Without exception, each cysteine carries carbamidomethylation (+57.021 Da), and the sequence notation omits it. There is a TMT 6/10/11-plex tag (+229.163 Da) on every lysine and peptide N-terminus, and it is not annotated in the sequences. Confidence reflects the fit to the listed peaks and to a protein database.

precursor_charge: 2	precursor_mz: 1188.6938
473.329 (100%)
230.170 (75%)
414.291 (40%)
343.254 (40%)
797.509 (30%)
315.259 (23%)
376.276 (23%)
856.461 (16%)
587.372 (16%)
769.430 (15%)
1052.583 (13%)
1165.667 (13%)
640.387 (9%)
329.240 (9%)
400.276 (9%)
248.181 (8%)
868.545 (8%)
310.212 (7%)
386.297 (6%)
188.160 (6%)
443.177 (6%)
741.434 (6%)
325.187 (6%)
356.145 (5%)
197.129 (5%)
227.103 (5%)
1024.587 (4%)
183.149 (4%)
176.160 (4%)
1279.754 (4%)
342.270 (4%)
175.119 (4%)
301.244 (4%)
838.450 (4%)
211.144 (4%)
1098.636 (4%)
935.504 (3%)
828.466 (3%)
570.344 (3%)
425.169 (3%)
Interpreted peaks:
376.276,y1 +K
473.329,y2 +P
587.372,y3 +N
797.509,y5 +PL
868.545,y6 +A
1098.636,y8 +TE
343.254,b1 +I
414.291,b2 +A
640.387,b4 +PE
769.430,b5 +E
856.461,b6 +S
1052.583,b8 +PV
1165.667,b9 +L
570.344,y3-NH3
838.450,b6-H2O
935.504,b7-H2O
315.259,a1
386.297,a2
741.434,a5
828.466,a6
1024.587,a8
183.149,internal PL-CO
197.129,internal PV
211.144,internal PL
227.103,internal PE
310.212,internal PVL
325.187,internal PLN
356.145,internal PEE
443.177,internal PEES
230.170,intact tag
Putative IDs: {"IAPEESPVLLTEAPLNPK": "99%"}
Formula: C103[13C]8H184N22[15N]2O32; Monoisotopic mass: 2375.3718 Da; Matched intensity: 90%; Bond coverage: 13 of 17

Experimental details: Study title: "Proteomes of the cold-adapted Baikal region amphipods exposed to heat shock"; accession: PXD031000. Experimental condition: organism: Eulimnogammarus verrucosus; material: whole body; mixed conditions: heat shock (24.6 °C, 24 h), control 6 °C before and after exposition, pooled reference. Cleavage enzyme: trypsin. The mass spectrometer used for acquisition was Q Exactive. Processing: isotope clusters collapsed and converted to charge 1; other peaks left as measured.